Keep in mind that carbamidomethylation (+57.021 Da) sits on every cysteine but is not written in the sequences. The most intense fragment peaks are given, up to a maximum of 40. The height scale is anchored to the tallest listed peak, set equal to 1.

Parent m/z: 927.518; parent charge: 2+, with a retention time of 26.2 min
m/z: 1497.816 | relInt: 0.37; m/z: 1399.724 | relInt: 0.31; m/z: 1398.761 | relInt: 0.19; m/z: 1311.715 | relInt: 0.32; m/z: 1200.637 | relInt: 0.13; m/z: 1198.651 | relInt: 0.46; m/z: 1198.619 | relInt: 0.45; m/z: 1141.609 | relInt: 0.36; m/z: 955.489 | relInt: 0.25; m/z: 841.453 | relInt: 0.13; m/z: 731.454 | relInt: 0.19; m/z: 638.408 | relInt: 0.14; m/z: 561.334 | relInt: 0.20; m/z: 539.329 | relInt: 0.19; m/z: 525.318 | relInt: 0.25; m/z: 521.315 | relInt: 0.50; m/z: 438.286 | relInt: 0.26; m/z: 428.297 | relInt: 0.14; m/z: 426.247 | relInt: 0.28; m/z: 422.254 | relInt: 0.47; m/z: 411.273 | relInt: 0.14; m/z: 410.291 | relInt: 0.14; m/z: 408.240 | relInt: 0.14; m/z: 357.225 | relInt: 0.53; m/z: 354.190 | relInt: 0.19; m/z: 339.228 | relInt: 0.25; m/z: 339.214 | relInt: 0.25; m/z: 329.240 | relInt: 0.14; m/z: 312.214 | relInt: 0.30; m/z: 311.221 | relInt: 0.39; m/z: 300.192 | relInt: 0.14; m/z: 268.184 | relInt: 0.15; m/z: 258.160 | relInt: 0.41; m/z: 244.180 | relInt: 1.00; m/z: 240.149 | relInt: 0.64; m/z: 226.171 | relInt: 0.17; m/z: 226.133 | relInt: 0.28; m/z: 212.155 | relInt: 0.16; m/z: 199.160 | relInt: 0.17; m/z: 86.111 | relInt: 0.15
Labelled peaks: {"y(5)": 561.334, "y(7) +GI": 731.454, "y(11)": 1141.609, "y(12) +G": 1198.651, "y(13) +I": 1311.715, "y(14) +S": 1398.761, "b(4)": 357.225, "b(16)": 1497.816, "b(4)-H2O": 339.214, "b(5)-H2O": 438.286, "b(6)-H2O": 525.318, "b(7)-H2O": 638.408, "internal-TVV": 300.192}
Candidates, best first:
1) VGTVVSIGGPQQGIFGIPK (confidence 0.90)
Molecular formula: C85H140N22O24
Share of listed intensity explained: 32%
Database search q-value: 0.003
Measured neutral mass: 1853.021 Da
Residues the ladder does not order: V1-V4, G9-Q12, G13-I14, F15-G16, I17-K19

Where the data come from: The sample is from Schistosoma haematobium. Recorded for this sample: run type: fraction series; strain: Egyptian strain; extract: OFFGEL fraction, trypsin digest; fraction: 23. Proteolysis was carried out with trypsin. Note that the instrument was TripleTOF 5600.